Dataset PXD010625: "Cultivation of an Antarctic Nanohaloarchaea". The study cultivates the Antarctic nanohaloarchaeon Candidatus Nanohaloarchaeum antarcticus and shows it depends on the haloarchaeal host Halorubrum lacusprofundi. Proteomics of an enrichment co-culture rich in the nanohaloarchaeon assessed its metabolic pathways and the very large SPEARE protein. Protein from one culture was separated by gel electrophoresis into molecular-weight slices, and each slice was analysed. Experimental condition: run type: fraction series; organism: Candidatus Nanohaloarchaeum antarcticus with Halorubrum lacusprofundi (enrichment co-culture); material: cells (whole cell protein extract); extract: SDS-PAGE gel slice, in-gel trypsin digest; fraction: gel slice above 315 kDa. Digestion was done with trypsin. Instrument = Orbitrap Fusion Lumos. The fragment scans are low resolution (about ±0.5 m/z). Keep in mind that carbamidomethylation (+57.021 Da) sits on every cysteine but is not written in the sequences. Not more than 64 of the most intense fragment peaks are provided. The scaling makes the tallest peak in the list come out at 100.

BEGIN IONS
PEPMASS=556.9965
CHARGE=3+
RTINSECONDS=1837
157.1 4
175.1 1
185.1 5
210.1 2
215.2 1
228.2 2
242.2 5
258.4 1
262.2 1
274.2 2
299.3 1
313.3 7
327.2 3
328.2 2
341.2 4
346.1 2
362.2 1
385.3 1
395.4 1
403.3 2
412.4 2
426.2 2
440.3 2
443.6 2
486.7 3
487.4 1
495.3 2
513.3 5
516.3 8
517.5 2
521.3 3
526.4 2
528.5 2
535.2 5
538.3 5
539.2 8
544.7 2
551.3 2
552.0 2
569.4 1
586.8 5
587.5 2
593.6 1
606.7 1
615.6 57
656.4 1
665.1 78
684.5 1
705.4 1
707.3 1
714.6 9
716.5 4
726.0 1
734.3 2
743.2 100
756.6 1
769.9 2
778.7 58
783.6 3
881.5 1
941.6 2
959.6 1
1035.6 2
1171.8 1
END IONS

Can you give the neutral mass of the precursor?
The expression (m/z − 1.00728) × 3 evaluates to 1667.968 Da.

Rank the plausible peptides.
IAGVVGAETATIGVVRR, probability 0.99

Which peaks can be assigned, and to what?
586.8  y11²⁺
615.6  y12²⁺
665.1  y13²⁺
443.6  y13³⁺
714.6  y14²⁺
743.2  y15²⁺
778.7  y16²⁺
185.1  b2
242.2  b3
341.2  b4
440.3  b5
783.6  y7-NH3

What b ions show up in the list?
b2, b3, b4 and b5.

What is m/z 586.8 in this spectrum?
m/z: 586.8 | Ion: y11²⁺ | Description: the last 11 residues (AETATIGVVRR), charge 2+